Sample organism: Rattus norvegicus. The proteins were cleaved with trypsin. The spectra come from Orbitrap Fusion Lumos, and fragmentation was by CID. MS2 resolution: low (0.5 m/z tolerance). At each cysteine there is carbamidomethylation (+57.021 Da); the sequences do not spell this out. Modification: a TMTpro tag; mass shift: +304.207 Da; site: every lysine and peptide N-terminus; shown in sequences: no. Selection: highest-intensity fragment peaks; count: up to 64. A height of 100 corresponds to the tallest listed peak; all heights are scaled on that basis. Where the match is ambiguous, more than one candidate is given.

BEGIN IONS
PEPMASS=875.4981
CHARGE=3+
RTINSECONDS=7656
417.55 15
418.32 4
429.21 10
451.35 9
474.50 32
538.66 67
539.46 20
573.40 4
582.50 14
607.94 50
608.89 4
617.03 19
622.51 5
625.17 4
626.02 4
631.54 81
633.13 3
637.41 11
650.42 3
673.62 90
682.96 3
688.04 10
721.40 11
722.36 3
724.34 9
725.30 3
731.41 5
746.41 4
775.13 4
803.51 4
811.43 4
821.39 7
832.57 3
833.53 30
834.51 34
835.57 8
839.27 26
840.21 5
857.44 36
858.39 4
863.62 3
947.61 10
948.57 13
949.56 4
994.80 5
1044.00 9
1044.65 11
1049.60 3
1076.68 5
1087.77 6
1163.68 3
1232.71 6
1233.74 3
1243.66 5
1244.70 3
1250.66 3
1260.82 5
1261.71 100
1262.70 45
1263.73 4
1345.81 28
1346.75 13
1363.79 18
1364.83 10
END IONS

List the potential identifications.
- ITMALLESSLPDTDPVVSK: high, 99%

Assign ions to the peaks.
1261.71: y9 | 673.62: b10-H2O 2+ | 631.54: y9 2+ | 1262.70: y9 M+1 | 834.51: b5 | 833.53: y5 | 1345.81: b10-H2O | 839.27: b13 2+ or y13 2+ | 617.03: b9-H2O 2+ | 1363.79: b10 | 582.50: b8 2+ | 1346.75: b10-H2O M+1 | 948.57: y6 | 721.40: b4 | 637.41: y3 | 688.04: y10 2+ | 1364.83: b10 M+1 | 947.61: b6 | 1044.00: b17 2+ | 451.35: y1 | 835.57: b5 M+1 | 1232.71: b9-H2O | 1087.77: b18 2+ | 1076.68: b7 | 1243.66: y9-H2O | 775.13: y12 2+ | 626.02: b9 2+ | 949.56: y6 M+1 | 1233.74: b9-H2O M+1 | 1049.60: y7 | 650.42: b3 | 1250.66: b9 | 1163.68: b8 | 722.36: b4 M+1

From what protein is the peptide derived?
Alpha-1-inhibitor 3 (A1i3, P14046), residues 1108 to 1126; number of other genes with the same peptide: 2.